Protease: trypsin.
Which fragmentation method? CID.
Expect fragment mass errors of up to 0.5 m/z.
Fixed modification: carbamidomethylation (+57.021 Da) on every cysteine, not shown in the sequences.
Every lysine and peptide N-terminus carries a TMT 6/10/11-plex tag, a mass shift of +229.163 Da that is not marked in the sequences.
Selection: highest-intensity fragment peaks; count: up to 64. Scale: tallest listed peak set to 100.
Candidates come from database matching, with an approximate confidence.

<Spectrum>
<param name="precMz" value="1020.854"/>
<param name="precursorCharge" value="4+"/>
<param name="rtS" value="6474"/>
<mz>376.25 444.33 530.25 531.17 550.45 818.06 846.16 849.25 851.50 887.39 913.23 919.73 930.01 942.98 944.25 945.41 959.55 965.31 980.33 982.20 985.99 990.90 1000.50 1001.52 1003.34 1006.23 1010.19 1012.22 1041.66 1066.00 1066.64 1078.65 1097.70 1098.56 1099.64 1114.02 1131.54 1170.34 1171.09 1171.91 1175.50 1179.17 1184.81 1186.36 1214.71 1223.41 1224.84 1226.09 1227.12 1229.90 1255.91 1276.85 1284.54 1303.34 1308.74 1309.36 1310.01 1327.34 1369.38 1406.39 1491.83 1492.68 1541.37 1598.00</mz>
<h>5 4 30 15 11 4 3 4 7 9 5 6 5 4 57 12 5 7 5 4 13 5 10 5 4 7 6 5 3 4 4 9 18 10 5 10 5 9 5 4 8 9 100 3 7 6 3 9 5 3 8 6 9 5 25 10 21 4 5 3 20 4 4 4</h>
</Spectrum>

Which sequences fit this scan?
SVGVFEAFYNSVKPIQIINSTIDVLKPGK (99%)

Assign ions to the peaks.
y1 376.25 | y4^2 444.33 | y3 530.25 | y6^2 550.45 | y4 887.39 | b13^2 944.25 | y5 1000.50 | y5+i 1001.52 | b8 1066.64 | y23^3 1078.65 | y16^2 1097.70 | b26^3 1184.81 | y7 1214.71 | b18^2 1226.09 | y19^2 1369.38

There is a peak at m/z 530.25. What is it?
m/z 530.25 is due to y3, that is, the last 3 residues (PGK), charge 1+.

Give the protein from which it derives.
Vacuolar protein sorting-associated protein 26C (Vps26c, O35075), residues 55 to 83.